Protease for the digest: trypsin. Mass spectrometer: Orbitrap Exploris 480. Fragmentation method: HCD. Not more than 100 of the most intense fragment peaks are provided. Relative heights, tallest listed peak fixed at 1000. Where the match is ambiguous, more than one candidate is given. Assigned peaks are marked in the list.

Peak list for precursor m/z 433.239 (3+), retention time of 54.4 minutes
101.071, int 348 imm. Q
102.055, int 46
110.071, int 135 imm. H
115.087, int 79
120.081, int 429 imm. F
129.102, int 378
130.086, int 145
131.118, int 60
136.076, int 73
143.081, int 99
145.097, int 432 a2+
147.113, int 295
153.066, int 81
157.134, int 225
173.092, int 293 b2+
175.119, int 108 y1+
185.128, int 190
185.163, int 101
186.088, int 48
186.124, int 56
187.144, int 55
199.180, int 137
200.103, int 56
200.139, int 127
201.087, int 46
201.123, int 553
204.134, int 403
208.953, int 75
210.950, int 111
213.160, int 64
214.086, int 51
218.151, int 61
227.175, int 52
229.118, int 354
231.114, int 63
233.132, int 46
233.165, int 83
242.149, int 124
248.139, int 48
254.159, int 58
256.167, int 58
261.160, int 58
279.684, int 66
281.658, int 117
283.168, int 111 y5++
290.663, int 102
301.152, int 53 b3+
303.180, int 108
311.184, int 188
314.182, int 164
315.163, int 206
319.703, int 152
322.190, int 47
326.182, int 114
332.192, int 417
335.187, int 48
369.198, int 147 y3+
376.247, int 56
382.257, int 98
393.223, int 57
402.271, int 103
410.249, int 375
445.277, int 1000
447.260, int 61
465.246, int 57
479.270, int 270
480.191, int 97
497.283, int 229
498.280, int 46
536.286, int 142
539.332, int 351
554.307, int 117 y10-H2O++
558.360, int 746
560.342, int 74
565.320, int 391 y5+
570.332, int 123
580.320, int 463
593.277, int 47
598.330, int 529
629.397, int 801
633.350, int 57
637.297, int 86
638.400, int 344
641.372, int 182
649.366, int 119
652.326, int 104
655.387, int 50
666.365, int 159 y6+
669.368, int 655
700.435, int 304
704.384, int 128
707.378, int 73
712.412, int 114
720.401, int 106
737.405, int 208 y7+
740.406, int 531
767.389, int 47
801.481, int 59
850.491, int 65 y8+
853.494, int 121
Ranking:
- TAQFLATPVHGR, probability 0.90
Mods: none; Formula: C58H92N18O16; Monoisotopic mass: 1296.6939 Da; Bonds covered: 8 of 11; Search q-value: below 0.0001; Precursor neutral mass: 1296.695 Da; Order not fixed by the main ion series: T1-A2, P8-V9, H10-G11
Looks chimeric with: RPGVSTAALLQGK/3 at m/z 433.26, with y1+ 147.113, y2+ 204.134, b3+ 311.184, y3+ 332.192, b4+ 410.249, y4+ 445.277, b5+ 497.283, y5+ 558.360, b6+ 598.330, y6+ 629.397, b7+ 669.368, y7+ 700.435, b8+ 740.406, y8+ 801.481, b9+ 853.494